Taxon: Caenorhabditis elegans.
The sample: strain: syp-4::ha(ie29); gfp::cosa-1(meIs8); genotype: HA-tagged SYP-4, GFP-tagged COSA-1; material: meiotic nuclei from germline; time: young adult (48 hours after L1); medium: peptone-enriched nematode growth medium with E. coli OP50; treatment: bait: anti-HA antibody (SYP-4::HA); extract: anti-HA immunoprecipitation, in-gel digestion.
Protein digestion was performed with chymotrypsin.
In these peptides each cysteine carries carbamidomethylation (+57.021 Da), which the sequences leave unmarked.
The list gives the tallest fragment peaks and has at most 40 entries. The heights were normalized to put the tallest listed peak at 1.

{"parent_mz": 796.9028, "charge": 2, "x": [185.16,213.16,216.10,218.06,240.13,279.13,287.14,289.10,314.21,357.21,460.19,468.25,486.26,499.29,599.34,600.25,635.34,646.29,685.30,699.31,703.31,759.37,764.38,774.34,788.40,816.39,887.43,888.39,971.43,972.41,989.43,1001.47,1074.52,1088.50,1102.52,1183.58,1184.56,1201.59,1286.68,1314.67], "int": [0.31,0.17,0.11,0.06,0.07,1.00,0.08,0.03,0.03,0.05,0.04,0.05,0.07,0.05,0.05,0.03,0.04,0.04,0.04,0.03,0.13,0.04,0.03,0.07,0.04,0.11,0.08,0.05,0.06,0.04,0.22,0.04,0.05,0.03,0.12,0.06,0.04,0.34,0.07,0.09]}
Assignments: 185.16 a2; 213.16 b2; 216.10 internal TN; 218.06 internal GC; 279.13 y2; 287.14 internal TNA; 289.10 internal AGC; 314.21 b3; 357.21 internal KDL; 460.19 internal GCIE; 486.26 internal IEKD; 499.29 b5; 635.34 y5; 699.31 b7-NH3; 764.38 y6; 788.40 prec-NH3^2; 1183.58 b11-H2O; 1184.56 b11-NH3; 1201.59 b11; 1286.68 a12; 1314.67 b12
Best hit: LVTNAGCIEKDLPY
Assignment confidence: confident
Alternatives: none
Chemical formula: C70H113N17O23S
Explained intensity: 68%
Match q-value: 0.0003
Species: Caenorhabditis elegans
Neutral mass: 1591.791 Da
Order taken from the database: L1-V2, N4-A5, G6-I8, K10-D11, P13-Y14